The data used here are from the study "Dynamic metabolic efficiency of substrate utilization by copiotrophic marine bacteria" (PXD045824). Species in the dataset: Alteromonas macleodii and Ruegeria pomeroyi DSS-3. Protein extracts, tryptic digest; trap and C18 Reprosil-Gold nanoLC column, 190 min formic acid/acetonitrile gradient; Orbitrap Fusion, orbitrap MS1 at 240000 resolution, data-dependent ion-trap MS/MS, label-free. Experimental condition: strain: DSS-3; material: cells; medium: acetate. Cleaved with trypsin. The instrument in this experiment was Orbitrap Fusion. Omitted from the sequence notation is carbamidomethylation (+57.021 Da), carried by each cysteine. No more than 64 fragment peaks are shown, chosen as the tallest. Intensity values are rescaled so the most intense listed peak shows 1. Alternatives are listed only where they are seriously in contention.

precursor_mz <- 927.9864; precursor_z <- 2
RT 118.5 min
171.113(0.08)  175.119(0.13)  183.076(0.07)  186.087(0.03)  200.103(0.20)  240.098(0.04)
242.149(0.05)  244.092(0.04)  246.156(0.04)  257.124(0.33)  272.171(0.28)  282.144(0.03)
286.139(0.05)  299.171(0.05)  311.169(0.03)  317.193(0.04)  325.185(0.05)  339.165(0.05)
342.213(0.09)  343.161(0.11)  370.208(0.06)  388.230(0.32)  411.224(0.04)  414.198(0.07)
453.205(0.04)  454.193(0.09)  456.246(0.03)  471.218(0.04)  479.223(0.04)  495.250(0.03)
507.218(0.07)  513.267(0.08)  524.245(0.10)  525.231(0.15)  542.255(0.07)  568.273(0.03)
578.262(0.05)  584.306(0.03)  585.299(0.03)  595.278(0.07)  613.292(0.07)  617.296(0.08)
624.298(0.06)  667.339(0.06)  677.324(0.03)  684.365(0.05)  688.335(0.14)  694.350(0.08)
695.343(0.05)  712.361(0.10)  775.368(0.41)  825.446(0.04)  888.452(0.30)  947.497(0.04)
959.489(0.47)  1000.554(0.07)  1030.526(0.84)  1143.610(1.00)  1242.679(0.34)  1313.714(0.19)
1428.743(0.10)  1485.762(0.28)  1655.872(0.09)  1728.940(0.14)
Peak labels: [(175.119, "y1"), (246.156, "y2"), (317.193, "y3"), (388.230, "y4"), (617.296, "y6"), (688.335, "y7"), (775.368, "y8"), (888.452, "y9"), (959.489, "y10"), (1030.526, "y11"), (1143.610, "y12"), (1242.679, "y13"), (1313.714, "y14"), (1428.743, "y15"), (1485.762, "y16"), (1655.872, "y18"), (200.103, "b2"), (257.124, "b3"), (370.208, "b4"), (542.255, "b6"), (613.292, "b7"), (712.361, "b8"), (825.446, "b9"), (183.076, "b2-17"), (240.098, "b3-17"), (524.245, "b6-18"), (525.231, "b6-17"), (595.278, "b7-18"), (694.350, "b8-18"), (342.213, "a4"), (585.299, "a7"), (684.365, "a8"), (171.113, "int(GL)"), (186.087, "int(QG)"), (244.092, "int(GDA)"), (286.139, "int(LGD)"), (299.171, "int(QGL)"), (343.161, "int(GLGD)")]
Rank 1: AQGLGDAVIAALSANDAAAR
Probability correct: 99%
Explained intensity: 81%
Bond coverage: 17 of 19
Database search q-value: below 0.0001
Taxon: Ruegeria pomeroyi
Observed mass: 1853.958 Da
Order taken from the database: A1-Q2, N15-D16